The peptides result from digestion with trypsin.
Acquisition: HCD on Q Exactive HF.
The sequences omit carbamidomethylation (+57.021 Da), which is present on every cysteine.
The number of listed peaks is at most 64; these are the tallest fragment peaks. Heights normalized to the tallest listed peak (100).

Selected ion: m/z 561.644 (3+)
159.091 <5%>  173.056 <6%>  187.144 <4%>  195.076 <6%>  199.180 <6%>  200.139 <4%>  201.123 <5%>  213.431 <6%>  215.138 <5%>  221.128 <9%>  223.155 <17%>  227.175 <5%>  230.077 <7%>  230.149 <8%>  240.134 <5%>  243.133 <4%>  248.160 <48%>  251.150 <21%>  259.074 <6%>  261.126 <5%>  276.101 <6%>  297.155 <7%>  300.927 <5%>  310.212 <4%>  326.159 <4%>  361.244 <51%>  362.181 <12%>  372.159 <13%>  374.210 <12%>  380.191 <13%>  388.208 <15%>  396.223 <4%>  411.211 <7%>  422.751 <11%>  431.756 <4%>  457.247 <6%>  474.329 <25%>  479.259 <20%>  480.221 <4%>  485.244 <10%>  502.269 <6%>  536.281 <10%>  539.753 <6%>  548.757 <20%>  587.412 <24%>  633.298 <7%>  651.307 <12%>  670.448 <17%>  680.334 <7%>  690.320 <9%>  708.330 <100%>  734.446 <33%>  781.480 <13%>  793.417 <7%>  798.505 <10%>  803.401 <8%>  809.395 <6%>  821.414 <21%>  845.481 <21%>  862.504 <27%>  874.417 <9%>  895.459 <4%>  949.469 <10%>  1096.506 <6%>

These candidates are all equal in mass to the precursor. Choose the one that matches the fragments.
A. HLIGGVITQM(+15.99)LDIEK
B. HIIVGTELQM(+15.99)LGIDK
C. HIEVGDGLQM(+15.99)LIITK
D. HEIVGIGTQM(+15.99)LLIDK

Choice C, HIEVGDGLQM(+15.99)LIITK. b and y ions that find a matching peak: 1 for A, 1 for B, 20 for C and 4 for D.

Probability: 99%
Interpreted peaks: 173.056 internal GD | 187.144 internal IT-28 | 199.180 internal LI-28 | 215.138 internal IT | 223.155 a2 | 227.175 internal LI | 230.077 internal GDG | 230.149 y2-18 | 240.134 b4^2+ | 243.133 internal IE | 248.160 y2 | 251.150 b2 | 261.126 internal M(+15.99)L | 276.101 internal QM(+15.99) | 326.159 b6^2+ | 361.244 y3 | 362.181 b3-18 | 374.210 internal M(+15.99)LI | 380.191 b3 | 411.211 b8^2+ | 422.751 y7-18^2+ | 431.756 y7^2+ | 474.329 y4 | 479.259 b4 | 502.269 internal LQM(+15.99)L | 536.281 b5 | 539.753 b10-18^2+ | 548.757 b10^2+ | 587.412 y5 | 633.298 b6-18 | 651.307 b6 | 670.448 y6-64 | 680.334 a7 | 690.320 b7-18 | 708.330 b7 | 734.446 y6 | 793.417 a8 | 798.505 y7-64 | 803.401 b8-18 | 821.414 b8 | 845.481 y7-17 | 862.504 y7 | 949.469 b9 | 1096.506 b10